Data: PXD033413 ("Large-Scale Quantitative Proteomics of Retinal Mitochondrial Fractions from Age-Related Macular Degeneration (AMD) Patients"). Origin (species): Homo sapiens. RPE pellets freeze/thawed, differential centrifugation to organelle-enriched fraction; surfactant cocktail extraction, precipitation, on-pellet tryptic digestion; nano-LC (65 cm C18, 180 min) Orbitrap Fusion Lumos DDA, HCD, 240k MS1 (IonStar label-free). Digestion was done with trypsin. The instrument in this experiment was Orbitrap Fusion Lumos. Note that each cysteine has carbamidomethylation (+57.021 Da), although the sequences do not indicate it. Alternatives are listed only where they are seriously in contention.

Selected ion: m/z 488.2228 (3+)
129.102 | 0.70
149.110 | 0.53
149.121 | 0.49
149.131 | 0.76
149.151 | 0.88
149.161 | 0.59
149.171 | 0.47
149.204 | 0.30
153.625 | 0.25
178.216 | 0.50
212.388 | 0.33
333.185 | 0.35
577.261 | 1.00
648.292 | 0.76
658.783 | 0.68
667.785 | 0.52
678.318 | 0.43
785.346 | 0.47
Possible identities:
* KEQYEHADEASR (90%)
Calculated mass: 1461.6484 Da; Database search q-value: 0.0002; Source protein: Filensin (BFSP1, Q12934); Position in protein: 12-23; Taxon: Homo sapiens
Peak identities:
ion	m/z
y(3)	333.185
y(5)	577.261
y(6)	648.292
y(7)	785.346
y(11)^2	667.785
b(5)	678.318
y(11)-18^2	658.783